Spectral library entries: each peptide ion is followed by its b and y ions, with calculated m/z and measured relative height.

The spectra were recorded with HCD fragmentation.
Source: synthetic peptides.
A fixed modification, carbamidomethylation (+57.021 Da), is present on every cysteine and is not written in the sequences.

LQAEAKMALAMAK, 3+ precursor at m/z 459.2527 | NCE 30
147.113 51 y(1)
218.150 53 y(2)
242.150 68 b(2)
313.187 18 b(3)
349.190 20 y(3)
368.198 1 y(7)^2
420.228 29 y(4)
432.246 15 y(8)^2
442.230 5 b(4)
467.764 29 y(9)^2
513.267 9 b(5)
533.312 25 y(5)
567.804 100 y(11)^2
604.349 51 y(6)
615.323 5 b(12)^2
631.833 29 y(12)^2
735.389 72 y(7)
843.439 3 b(8)
863.484 19 y(8)
934.521 20 y(9)
1063.564 6 y(10)

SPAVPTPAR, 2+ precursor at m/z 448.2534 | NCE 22
185.092 6 b(2)
256.129 31 b(3)
271.158 5 y(5)^2
355.198 36 b(4)
404.737 5 y(8)^2
541.309 100 y(5)
640.378 6 y(6)
711.415 9 y(7)

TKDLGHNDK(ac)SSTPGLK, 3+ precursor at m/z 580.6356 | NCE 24
147.113 3 y(1)
230.150 14 b(2)
345.177 4 b(3)
383.696 4 b(7)^2
414.271 6 y(4)
441.209 6 b(8)^2
458.261 2 b(4)
526.262 13 b(9)^2
544.783 4 y(10)^2
569.778 4 b(10)^2
602.351 4 y(6)
613.312 4 y(11)^2
641.823 13 y(12)^2
652.341 5 b(6)
663.818 3 b(12)^2
689.383 13 y(7)
698.365 13 y(13)^2
740.855 3 b(14)^2
755.878 100 y(14)^2
797.397 5 b(15)^2
819.926 2 y(15)^2
859.488 4 y(8)
974.515 2 y(9)
1088.558 3 y(10)

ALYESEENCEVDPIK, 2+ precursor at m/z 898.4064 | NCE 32
147.113 20 y(1)
185.128 39 b(2)
260.197 6 y(2)
348.192 24 b(3)
357.250 100 y(3)
472.277 43 y(4)
477.234 7 b(4)
564.266 3 b(5)
571.345 16 y(5)
693.309 2 b(6)
700.388 12 y(6)
806.346 2 y(13)^2
822.352 1 b(7)
860.418 16 y(7)
974.461 29 y(8)
1096.425 1 b(9)
1103.504 31 y(9)
1232.546 22 y(10)
1319.578 64 y(11)
1448.621 28 y(12)
1611.684 11 y(13)

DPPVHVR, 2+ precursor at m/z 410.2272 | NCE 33
175.119 17 y(1)
213.087 7 b(2)
255.661 2 y(4)^2
274.187 4 y(2)
304.187 17 y(5)^2
310.140 2 b(3)
352.714 25 y(6)^2
411.246 18 y(3)
510.315 15 y(4)
607.367 100 y(5)

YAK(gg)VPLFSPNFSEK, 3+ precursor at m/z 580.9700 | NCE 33
147.113 13 y(1)
235.108 25 b(2)
276.155 4 y(2)
337.187 3 b(5)^2
361.179 45 y(6)^2
363.187 17 y(3)
393.729 2 b(6)^2
404.695 8 y(7)^2
467.263 1 b(7)^2
477.246 18 b(3)
510.256 20 y(4)
510.779 1 b(8)^2
576.314 30 b(4)
583.298 3 y(10)^2
624.299 21 y(5)
673.367 5 b(5)
721.352 100 y(6)
786.451 25 b(6)
808.384 57 y(7)
933.519 4 b(7)
955.452 41 y(8)
1068.536 5 y(9)
1165.589 9 y(10)

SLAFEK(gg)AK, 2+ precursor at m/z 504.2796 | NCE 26
147.113 2 y(1)
201.123 45 b(2)
218.150 3 y(2)
272.160 19 b(3)
368.703 3 y(5)^2
404.222 11 y(6)^2
419.229 2 b(4)
460.288 9 y(3)
460.764 3 y(7)^2
589.330 23 y(4)
736.399 43 y(5)
790.409 1 b(6)
807.436 100 y(6)
861.446 1 b(7)

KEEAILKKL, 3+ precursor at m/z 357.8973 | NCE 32
132.102 7 y(1)
251.192 9 y(4)^2
258.145 13 b(2)
260.197 100 y(2)
307.734 5 y(5)^2
343.252 4 y(6)^2
387.187 16 b(3)
388.292 55 y(3)
406.747 4 b(7)^2
458.225 36 b(4)
501.376 35 y(4)
571.309 11 b(5)
614.460 5 y(5)
684.393 2 b(6)
685.497 5 y(6)
812.488 5 b(7)

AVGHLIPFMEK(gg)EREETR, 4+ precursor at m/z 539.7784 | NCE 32
171.113 7 b(2)
175.119 6 y(1)
276.167 16 y(2)
296.184 2 b(6)^2
344.711 11 b(7)^2
365.193 8 b(4)
405.209 3 y(3)
410.201 3 y(6)^2
478.277 21 b(5)
522.584 25 y(11)^3
531.270 16 y(7)^2
534.252 2 y(4)
591.361 40 b(6)
595.792 44 y(8)^2
643.660 3 y(14)^3
661.312 100 y(9)^2
688.414 3 b(7)
690.353 2 y(5)
734.846 54 y(10)^2
783.372 69 y(11)^2
835.482 7 b(8)
839.914 7 y(12)^2
896.457 7 y(13)^2

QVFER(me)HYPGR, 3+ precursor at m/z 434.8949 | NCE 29
165.100 3 y(3)^2
175.119 9 y(1)
228.134 2 b(2)
232.140 2 y(2)
246.632 2 y(4)^2
315.161 4 y(5)^2
329.193 51 y(3)
400.220 11 y(6)^2
464.741 18 y(7)^2
492.257 15 y(4)
538.275 100 y(8)^2
587.809 16 y(9)^2
629.315 7 y(5)

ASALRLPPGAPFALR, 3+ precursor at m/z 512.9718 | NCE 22
159.076 7 b(2)
302.184 100 y(5)^2
306.695 5 b(6)^2
337.703 5 y(6)^2
355.221 21 b(7)^2
359.240 5 y(3)
403.748 6 b(8)^2
414.740 2 y(8)^2
432.259 14 b(9)^2
463.266 26 y(9)^2
467.777 50 b(10)^2
499.299 4 b(5)
506.309 9 y(4)
516.303 2 b(11)^2
519.808 2 y(10)^2
597.859 5 y(11)^2
603.361 78 y(5)
612.383 22 b(6)
654.401 12 y(12)^2
674.398 2 y(6)
689.919 35 y(13)^2
709.436 1 b(7)
731.420 12 y(7)
733.436 11 y(14)^2
828.473 21 y(8)
863.510 13 b(9)
934.547 47 b(10)

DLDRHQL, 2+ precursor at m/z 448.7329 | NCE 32
132.102 22 y(1)
229.118 14 b(2)
260.160 8 y(2)
319.156 28 b(5)^2
334.677 20 y(5)^2
383.186 49 b(6)^2
391.219 14 y(6)^2
397.219 7 y(3)
500.246 57 b(4)
553.320 18 y(4)
637.305 100 b(5)
668.347 84 y(5)
765.364 7 b(6)

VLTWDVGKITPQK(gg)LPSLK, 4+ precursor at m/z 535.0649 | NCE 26
147.113 4 y(1)
213.160 34 b(2)
222.644 2 y(4)^2
260.197 2 y(2)
279.186 1 y(5)^2
314.207 4 b(3)
347.229 2 y(3)
400.255 4 y(6)^2
444.282 34 y(4)
506.795 1 b(9)^2
508.315 5 y(13)^3
512.811 25 y(8)^2
557.366 13 y(5)
563.335 3 y(9)^2
565.326 1 b(14)^3
597.677 1 b(15)^3
608.684 19 y(15)^3
615.314 5 b(5)
642.367 100 y(16)^3
669.874 2 b(12)^2
680.061 23 y(17)^3
683.924 2 y(11)^2
712.435 25 y(12)^2
761.969 21 y(13)^2
799.504 9 y(6)
819.483 95 y(14)^2
899.499 1 b(8)
912.523 19 y(15)^2
927.562 1 y(7)
963.046 3 y(16)^2
1024.615 7 y(8)
1113.630 1 b(10)
1125.663 3 y(9)
1238.747 1 y(10)

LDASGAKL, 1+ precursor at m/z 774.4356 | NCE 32
229.118 24 b(2)
260.197 100 y(2)
300.155 21 b(3)
331.234 14 y(3)
388.255 35 y(4)
444.209 18 b(5)
475.287 37 y(5)
515.246 23 b(6)
546.325 64 y(6)
643.341 24 b(7)
661.352 35 y(7)